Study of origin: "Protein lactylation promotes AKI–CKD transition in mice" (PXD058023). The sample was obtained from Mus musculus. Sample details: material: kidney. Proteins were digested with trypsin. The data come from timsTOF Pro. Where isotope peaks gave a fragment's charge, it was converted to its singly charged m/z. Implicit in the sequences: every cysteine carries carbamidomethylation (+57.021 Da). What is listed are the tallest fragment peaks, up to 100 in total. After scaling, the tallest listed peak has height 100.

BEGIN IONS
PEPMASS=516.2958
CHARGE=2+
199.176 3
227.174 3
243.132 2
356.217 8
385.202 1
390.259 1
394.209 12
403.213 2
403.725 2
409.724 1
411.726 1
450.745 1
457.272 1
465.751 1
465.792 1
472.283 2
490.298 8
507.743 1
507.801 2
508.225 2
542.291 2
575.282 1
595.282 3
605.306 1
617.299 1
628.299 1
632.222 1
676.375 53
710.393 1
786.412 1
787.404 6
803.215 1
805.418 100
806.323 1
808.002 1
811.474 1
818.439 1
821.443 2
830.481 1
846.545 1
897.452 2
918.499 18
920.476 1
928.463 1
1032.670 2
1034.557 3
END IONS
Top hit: LLEWTK[hydroxyisobutyryl]R
Certainty: fairly confident, 90%
Could also be: -
Modified residues: hydroxyisobutyrylation on K6 | Monoisotopic mass: 1030.5811 Da | Precursor error: -4.0 ppm | Intensity explained: 82% | Cleavages seen: 4 of 6 | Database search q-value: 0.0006 | Protein: Leukocyte elastase inhibitor A (Serpinb1a, Q9D154) | Protein's organism: Mus musculus | Measured neutral mass: 1030.577 Da
Ions assigned: 490.298 is y3, 676.375 is y4, 805.418 is y5, 403.213 is y5^2, 918.499 is y6, 227.174 is b2, 356.217 is b3, 542.291 is b4, 472.283 is y3-H2O, 787.404 is y5-H2O, 394.209 is y5-H2O^2, 450.745 is y6-H2O^2, 243.132 is LE internal